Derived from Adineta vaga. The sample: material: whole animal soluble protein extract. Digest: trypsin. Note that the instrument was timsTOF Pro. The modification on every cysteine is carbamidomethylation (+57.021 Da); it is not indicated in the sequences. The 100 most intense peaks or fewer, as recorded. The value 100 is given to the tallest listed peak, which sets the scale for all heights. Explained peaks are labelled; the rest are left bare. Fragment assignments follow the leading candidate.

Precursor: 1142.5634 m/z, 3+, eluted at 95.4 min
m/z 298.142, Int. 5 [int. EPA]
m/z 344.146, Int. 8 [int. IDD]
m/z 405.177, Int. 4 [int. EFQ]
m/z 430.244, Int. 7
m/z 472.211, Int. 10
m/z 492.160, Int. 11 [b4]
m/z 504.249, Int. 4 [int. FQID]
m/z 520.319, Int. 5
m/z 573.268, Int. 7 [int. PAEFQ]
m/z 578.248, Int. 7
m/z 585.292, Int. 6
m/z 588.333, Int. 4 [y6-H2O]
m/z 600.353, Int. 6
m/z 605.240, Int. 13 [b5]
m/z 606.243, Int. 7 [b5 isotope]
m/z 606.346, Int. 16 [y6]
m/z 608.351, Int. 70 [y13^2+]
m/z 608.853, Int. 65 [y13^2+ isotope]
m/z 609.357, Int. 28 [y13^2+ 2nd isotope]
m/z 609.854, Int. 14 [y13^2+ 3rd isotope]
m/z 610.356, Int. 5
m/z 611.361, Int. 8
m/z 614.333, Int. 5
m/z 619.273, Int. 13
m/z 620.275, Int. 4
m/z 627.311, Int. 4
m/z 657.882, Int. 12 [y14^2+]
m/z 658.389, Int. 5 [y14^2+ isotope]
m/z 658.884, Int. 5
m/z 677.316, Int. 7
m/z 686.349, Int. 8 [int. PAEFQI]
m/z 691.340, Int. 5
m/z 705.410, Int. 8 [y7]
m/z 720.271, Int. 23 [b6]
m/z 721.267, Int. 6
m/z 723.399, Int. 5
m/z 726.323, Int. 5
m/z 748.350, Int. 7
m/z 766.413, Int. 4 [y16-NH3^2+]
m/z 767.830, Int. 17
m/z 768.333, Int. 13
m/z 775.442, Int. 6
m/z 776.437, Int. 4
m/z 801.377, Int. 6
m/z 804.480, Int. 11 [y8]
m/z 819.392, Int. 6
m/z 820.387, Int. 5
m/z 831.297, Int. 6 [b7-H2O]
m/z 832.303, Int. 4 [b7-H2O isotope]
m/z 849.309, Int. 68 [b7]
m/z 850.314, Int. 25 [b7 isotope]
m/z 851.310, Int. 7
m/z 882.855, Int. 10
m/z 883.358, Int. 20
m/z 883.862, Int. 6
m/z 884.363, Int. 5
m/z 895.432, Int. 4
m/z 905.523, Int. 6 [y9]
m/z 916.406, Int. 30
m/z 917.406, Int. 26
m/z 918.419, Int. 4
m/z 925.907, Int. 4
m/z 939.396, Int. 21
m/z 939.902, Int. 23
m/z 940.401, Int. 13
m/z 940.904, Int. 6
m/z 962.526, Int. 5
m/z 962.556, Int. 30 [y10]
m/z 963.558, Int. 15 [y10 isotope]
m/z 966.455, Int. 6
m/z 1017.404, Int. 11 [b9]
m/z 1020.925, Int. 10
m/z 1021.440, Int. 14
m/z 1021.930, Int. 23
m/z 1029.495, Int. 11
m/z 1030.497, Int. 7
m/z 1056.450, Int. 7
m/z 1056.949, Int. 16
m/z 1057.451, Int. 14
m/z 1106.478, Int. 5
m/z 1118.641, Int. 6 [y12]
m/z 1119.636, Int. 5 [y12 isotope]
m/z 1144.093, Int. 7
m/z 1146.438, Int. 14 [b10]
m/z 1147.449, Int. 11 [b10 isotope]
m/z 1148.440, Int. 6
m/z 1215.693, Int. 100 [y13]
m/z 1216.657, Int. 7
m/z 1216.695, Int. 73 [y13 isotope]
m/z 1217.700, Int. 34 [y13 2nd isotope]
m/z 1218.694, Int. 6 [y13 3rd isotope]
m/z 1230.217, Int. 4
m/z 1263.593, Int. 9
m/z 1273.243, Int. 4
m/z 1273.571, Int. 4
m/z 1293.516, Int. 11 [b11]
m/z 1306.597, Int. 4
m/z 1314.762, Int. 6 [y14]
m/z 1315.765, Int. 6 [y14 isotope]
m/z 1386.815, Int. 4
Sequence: MEACLDEPAEFQIDDLYAVPGVGTVVSGTTLK - confident
Precursor error: +7.7 ppm; Matched intensity: 59%; Observed mass: 3424.668 Da; Residues whose order the peaks leave open: M1-C4, P8-A9, Q12-A18, G21-V22, S27-K32